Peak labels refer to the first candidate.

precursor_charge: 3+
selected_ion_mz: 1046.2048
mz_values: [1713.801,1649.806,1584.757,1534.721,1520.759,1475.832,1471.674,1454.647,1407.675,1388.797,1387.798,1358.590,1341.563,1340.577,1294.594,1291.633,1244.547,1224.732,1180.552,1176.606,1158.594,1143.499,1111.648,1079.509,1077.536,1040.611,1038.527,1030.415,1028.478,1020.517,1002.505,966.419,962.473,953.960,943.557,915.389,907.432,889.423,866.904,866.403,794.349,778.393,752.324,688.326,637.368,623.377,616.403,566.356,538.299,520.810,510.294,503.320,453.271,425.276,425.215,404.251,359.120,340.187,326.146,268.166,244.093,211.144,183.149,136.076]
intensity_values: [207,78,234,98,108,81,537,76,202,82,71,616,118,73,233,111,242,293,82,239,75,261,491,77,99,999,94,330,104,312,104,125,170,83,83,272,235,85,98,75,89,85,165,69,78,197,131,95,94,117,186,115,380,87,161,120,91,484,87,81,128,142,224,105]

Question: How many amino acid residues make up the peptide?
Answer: Residue count: 29.

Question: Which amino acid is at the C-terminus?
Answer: Residue: lysine (K).

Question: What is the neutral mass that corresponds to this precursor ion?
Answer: The calculation (m/z − 1.00728) × 3 returns 3135.593 Da.

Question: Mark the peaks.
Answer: y4 (404.25) | y5 (503.32) | y6 (616.40) | y9 (943.56) | y10 (1040.61) | y10^2 (520.81) | y11 (1111.65) | y12 (1224.73) | y13 (1387.80) | b7 (794.35) | b8 (907.43) | b9 (1020.52) | b10 (1077.54) | b11 (1176.61) | b12 (1291.63) | b14 (1534.72) | b8-H2O (889.42) | b9-H2O (1002.51) | b11-H2O (1158.59) | b16-H2O^2 (866.40) | int(LGP) (268.17) | int(PNN) (326.15) | int(DQD) (359.12) | int(PNNV) (425.22) | int(PNNVI) (538.30) | int(PNNVIV) (637.37) | imm. Y (136.08) | b16-H2O^2+i (866.90) | y13+i (1388.80)

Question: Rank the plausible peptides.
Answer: (pyro)-ELGPDHYIIGVDQDQSYLAPNNVIVSAVK - high, 99%